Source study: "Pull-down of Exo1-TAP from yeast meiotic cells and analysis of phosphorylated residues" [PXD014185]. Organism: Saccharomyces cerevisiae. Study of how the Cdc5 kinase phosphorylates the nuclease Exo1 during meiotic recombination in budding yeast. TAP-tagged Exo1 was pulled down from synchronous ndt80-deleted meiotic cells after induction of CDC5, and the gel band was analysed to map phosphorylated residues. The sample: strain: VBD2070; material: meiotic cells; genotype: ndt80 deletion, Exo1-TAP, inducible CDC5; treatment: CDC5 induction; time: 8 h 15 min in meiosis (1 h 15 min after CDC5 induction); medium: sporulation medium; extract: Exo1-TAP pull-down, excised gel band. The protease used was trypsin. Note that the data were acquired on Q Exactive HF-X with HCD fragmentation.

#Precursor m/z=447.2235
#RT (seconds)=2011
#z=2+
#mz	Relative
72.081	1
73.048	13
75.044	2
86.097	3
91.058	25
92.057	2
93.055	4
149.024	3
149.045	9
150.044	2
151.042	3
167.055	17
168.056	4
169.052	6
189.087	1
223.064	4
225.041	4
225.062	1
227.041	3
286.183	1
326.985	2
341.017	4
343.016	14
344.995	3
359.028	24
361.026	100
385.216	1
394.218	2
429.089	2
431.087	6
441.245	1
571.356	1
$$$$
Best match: SELLEM[Oxidation]R, probability 60%
Neutral mass: 892.432 Da
Fragment annotation:
m/z 189.087: a2
m/z 86.097: Imm-L/I